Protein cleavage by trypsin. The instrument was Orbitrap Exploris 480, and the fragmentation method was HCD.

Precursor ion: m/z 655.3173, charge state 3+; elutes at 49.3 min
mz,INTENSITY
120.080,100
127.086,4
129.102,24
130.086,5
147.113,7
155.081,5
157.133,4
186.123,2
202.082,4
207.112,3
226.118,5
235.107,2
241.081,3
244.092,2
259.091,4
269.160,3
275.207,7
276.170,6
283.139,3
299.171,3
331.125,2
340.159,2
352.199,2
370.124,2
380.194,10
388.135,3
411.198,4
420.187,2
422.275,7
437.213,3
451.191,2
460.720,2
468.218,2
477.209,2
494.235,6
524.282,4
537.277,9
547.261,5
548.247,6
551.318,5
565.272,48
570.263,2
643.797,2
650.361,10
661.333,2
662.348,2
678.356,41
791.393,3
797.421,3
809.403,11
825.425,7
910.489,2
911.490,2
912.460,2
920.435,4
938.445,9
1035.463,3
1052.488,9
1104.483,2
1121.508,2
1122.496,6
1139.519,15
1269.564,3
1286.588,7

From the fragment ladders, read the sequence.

The precursor ion at m/z 655.3173 carries charge 3+, so its neutral mass is 1962.930 Da.

With water plus a proton (19.018) as the starting point, the y ladder from the C-terminus reads:
y1 147.113: +128.095 = K
y2 275.207: +128.094 = K
y3 422.275: +147.068 = F
y4 551.318: +129.043 = E
y6 809.403: +258.085 = tentatively E + E
y7 938.445: +129.042 = E
y8 1052.488: +114.043 = N
y9 1139.519: +87.031 = S
y10 1286.588: +147.069 = F
Remaining mass between the last y ion and MH+: 677.35 = a gap of unknown composition

b ions, from the N-terminus, starting at a proton (1.007):
b2 155.081: +154.074 = a gap, perhaps G + P
b4 380.194: +225.113 = a gap, perhaps P + Q
b5 437.213: +57.019 = G
b6 494.235: +57.022 = G
b7 565.272: +71.037 = A
b8 678.356: +113.084 = L/I
b9 825.425: +147.069 = F
b10 912.460: +87.035 = S

From these steps alone: (154.074 Da)(225.113 Da)GGALFSNE(258.085 Da)EFKK. Read L as L or I.

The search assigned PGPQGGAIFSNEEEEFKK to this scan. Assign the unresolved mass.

- PG: calculated 154.074, observed 154.074
- PQ: calculated 225.111, observed 225.113
- EE: calculated 258.085, observed 258.085
Peptide mass: 1962.932 Da (calculated).

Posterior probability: 99%
Fragment assignments: 147.113: y1+, 275.207: y2+, 422.275: y3+, 551.318: y4+, 809.403: y6+, 938.445: y7+, 1052.488: y8+, 1139.519: y9+, 570.263: y9++, 1286.588: y10+, 643.797: y10++, 155.081: b2+, 380.194: b4+, 437.213: b5+, 494.235: b6+, 565.272: b7+, 678.356: b8+, 825.425: b9+, 912.460: b10+, 129.102: y1-H2O+, 130.086: y1-NH3+, 662.348: y5-H2O+, 791.393: y6-H2O+, 920.435: y7-H2O+, 460.720: y7-H2O++, 1035.463: y8-NH3+, 1121.508: y9-H2O+, 1122.496: y9-NH3+, 1269.564: y10-NH3+, 420.187: b5-NH3+, 477.209: b6-NH3+, 547.261: b7-H2O+, 548.247: b7-NH3+, 661.333: b8-NH3+, 127.086: a2+, 352.199: a4+, 537.277: a7+, 650.361: a8+, 202.082: internal-SN, 207.112: internal-FS-CO, 226.118: internal-PQ, 235.107: internal-FS, 241.081: internal-EE-H2O, 244.092: internal-NE, 259.091: internal-EE, 276.170: internal-FK, 283.139: internal-GPQ, 299.171: internal-GGAI, 331.125: internal-SNE, 340.159: internal-GPQG, 370.124: internal-EEE-H2O, 388.135: internal-EEE, 411.198: internal-PQGGA, 524.282: internal-PQGGAI, 120.080: imm(F)